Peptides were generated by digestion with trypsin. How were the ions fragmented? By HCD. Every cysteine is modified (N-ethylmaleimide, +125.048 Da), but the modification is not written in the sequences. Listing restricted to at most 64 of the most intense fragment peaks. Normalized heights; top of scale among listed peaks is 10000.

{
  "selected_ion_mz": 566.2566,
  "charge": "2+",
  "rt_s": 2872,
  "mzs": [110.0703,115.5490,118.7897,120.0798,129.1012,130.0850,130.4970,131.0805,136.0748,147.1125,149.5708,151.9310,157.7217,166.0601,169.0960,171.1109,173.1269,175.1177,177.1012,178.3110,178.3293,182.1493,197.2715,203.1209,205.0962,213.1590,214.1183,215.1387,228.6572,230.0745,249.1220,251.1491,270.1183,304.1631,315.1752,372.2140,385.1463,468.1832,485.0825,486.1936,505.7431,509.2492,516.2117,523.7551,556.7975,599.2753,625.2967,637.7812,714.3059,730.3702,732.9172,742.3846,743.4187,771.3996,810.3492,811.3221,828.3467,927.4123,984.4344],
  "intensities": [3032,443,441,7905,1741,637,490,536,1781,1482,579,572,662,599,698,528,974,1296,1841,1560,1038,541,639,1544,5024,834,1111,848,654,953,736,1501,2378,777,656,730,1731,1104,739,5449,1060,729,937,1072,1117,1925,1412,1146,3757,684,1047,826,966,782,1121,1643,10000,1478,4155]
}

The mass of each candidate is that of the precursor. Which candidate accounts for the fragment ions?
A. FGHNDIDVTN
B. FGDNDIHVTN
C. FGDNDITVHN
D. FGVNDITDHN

D
Match counts for b and y ions: 3 for A, 3 for B, 4 for C and 10 for D.

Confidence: confident
Peaks accounted for:
- Imm-H, 110.0703
- Imm-F, 120.0798
- a(2), 177.1012
- b(2), 205.0962
- internal-VN, 214.1183
- internal-IT, 215.1387
- internal-ND, 230.0745
- y(2), 270.1183
- b(3), 304.1631
- y(3), 385.1463
- y(4)-18, 468.1832
- y(4), 486.1936
- b(5)-17, 516.2117
- y(5), 599.2753
- y(6), 714.3059
- y(7)-17, 811.3221
- y(7), 828.3467
- y(8), 927.4123
- y(9), 984.4344